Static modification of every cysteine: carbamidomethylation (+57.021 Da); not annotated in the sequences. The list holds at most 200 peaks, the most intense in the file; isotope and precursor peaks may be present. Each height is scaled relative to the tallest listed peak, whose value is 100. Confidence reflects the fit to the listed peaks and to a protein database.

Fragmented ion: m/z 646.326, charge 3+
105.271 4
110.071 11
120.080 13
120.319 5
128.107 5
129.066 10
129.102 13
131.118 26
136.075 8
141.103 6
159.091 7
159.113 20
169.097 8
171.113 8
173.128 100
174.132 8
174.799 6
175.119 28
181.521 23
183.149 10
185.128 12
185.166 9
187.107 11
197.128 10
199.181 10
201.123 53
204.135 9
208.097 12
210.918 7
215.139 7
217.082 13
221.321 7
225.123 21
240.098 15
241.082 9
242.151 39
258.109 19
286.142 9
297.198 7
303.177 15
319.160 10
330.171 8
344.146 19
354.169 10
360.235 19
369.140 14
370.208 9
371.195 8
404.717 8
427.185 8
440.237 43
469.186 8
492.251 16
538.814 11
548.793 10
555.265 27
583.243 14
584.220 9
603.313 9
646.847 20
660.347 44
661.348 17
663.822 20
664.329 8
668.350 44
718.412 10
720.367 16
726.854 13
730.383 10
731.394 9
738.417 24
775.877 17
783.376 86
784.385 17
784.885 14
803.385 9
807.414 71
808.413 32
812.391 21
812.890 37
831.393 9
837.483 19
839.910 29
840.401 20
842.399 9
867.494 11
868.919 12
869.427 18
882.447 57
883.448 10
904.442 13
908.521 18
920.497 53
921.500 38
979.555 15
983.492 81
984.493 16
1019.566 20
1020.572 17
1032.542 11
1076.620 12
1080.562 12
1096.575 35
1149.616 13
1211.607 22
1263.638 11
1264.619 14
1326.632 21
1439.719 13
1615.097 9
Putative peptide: SLIGDTSDEVIFGQDGKR (confidence 0.99)
Modifications: none | Calculated mass: 1935.9538 Da | Matched intensity: 32% | Cleavages seen: 10 of 17 | Precursor neutral mass: 1935.956 Da | Order not shown by the fragments: S1-L2, G4-S7, D8-E9, Q14-D15, G16-K17
Fragment matches: 173.13: a2 | 807.41: y7 | 201.12: b2 | 920.50: y8 | 660.35: y6 | 921.50: y8 M+1 | 812.89: y15²⁺ M+1 | 808.41: y7 M+1 | 175.12: y1 | 812.39: y15²⁺ | 1019.57: y9 | 360.24: y3 | 344.15: internal-DEV | 869.43: y16²⁺ M+1 | 661.35: y6 M+1 | 1020.57: y9 M+1 | 120.08: imm F | 868.92: y16²⁺ | 1263.64: y11 | 286.14: internal-IGD | 803.39: y15-H2O²⁺ | 603.31: y5 | 174.13: a2 M+1

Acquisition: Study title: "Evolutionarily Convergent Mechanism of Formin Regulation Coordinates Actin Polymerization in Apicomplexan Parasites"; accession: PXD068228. The sample derives from Toxoplasma gondii ME49. Experimental condition: strain: ME49; extract: in-gel tryptic digest. Proteins were digested with trypsin. Analysis was carried out on Orbitrap Eclipse.